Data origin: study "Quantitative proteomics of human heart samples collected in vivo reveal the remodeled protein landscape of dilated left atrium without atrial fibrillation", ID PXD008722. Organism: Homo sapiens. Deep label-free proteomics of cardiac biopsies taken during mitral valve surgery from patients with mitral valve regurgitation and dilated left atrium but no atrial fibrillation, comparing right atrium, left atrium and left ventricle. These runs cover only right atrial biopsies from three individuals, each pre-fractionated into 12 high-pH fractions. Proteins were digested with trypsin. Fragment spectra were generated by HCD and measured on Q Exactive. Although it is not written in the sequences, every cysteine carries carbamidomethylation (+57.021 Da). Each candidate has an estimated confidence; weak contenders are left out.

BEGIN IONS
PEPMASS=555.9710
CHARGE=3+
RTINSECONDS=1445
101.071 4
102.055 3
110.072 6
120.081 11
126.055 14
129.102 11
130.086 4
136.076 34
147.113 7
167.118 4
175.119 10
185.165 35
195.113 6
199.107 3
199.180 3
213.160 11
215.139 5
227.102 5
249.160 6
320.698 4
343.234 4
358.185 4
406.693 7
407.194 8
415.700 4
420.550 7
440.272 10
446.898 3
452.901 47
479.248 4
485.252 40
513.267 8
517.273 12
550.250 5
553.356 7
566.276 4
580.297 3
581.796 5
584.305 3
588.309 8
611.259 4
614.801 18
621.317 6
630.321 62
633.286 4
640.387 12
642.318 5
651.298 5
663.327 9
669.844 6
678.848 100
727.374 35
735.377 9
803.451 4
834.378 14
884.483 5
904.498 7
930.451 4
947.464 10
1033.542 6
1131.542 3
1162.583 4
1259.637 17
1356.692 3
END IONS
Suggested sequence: LVPPPEETYSLHRK
Reliability: confident
Modified residues: none
Formula: C76H120N20O22
Matched intensity: 72%
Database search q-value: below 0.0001
Organism: Homo sapiens
Measured neutral mass: 1664.891 Da
Order not fixed by the main ion series: L1-V2, H12-R13
Fragment matches: 147.113 y1; 440.272 y3; 553.356 y4; 640.387 y5; 320.698 y5++; 803.451 y6; 904.498 y7; 1033.542 y8; 517.273 y8++; 1162.583 y9; 581.796 y9++; 1259.637 y10; 630.321 y10++; 1356.692 y11; 678.848 y11++; 452.901 y11+++; 727.374 y12++; 485.252 y12+++; 213.160 b2; 129.102 y1-H2O; 130.086 y1-NH3; 621.317 y10-H2O++; 669.844 y11-H2O++; 185.165 a2; 167.118 int PP-CO; 195.113 int PP; 199.107 int PE-CO; 227.102 int PE; 550.250 int PPPEE; 651.298 int PPPEET; 102.055 Imm-E; 110.072 Imm-H; 136.076 Imm-Y